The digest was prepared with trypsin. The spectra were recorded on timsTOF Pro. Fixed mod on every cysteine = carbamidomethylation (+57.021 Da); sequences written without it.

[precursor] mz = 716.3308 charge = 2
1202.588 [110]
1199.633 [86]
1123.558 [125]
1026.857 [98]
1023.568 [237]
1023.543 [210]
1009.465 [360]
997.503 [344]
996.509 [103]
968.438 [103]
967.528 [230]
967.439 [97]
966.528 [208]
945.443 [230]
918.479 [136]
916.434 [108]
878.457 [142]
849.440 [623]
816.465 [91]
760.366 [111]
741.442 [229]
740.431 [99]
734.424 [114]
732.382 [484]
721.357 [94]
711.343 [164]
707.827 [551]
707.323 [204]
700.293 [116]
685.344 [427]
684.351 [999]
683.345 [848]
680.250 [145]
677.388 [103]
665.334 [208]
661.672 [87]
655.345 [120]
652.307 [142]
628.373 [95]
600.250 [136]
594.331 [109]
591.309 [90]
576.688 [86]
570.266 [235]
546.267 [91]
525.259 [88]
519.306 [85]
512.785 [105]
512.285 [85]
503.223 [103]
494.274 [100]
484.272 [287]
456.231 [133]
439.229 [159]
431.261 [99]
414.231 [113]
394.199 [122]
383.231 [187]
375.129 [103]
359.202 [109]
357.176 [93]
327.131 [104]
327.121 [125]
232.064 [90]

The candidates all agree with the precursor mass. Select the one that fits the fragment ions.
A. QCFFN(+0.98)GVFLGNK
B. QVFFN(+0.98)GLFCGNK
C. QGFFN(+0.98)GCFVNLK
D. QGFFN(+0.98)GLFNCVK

Option A: QCFFN(+0.98)GVFLGNK. Per candidate, the matched b and y ions number 6 for A, 1 for B, 1 for C and 1 for D.

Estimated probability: 98%
Assigned peaks: 359.202 y7-NH3²⁺, 414.231 y4-NH3, 431.261 y4, 652.307 y11²⁺, 677.388 y6, 680.250 b5-H2O, 707.323 parent-H2O²⁺, 707.827 parent-NH3²⁺, 734.424 y7, 849.440 y8, 996.509 y9